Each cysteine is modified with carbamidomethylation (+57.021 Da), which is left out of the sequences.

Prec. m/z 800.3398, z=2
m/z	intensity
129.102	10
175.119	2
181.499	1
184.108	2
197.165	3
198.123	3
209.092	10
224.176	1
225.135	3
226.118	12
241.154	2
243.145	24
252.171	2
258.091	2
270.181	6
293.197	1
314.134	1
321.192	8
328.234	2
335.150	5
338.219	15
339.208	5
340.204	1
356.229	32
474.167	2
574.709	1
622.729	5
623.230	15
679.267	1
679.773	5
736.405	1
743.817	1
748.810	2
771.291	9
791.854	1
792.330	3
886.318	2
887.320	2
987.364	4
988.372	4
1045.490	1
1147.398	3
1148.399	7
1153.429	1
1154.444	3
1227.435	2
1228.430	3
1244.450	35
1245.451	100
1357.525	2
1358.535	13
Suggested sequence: NKLPCTDCFECR
Est. probability: 99%
Mods: only the fixed ones; Theoretical neutral mass: 1598.6640 Da; Error: +0.7 ppm; Share of listed intensity explained: 43%; Bond coverage: 8 of 11; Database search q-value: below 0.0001; Measured neutral mass: 1598.665 Da; Order taken from the database: N1-K2, C8-E10
Ion assignments:
- 175.119: y(1)+
- 225.135: b(2)-H2O+
- 226.118: b(2)-NH3+
- 243.145: b(2)+
- 258.091: int PC
- 328.234: a(3)+
- 335.150: y(2)+
- 338.219: b(3)-H2O+
- 356.229: b(3)+
- 474.167: int PCTD
- 622.729: y(9)++
- 679.267: y(10)++
- 771.291: y(5)+
- 886.318: y(6)+
- 987.364: y(7)+
- 988.372: y(7)+ 13C
- 1147.398: y(8)+
- 1244.450: y(9)+
- 1357.525: y(10)+

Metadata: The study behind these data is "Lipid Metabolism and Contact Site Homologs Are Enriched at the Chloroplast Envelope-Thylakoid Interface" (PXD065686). The sample analysed here came from Lathyrus oleraceus. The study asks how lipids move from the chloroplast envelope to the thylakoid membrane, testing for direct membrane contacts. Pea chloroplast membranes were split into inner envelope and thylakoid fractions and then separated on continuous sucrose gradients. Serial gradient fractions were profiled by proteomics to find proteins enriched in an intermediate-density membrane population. Experimental condition: material: chloroplast membrane fraction; extract: sucrose gradient membrane fraction, in-gel tryptic digest. The proteins had been digested by trypsin. Run on Orbitrap Eclipse.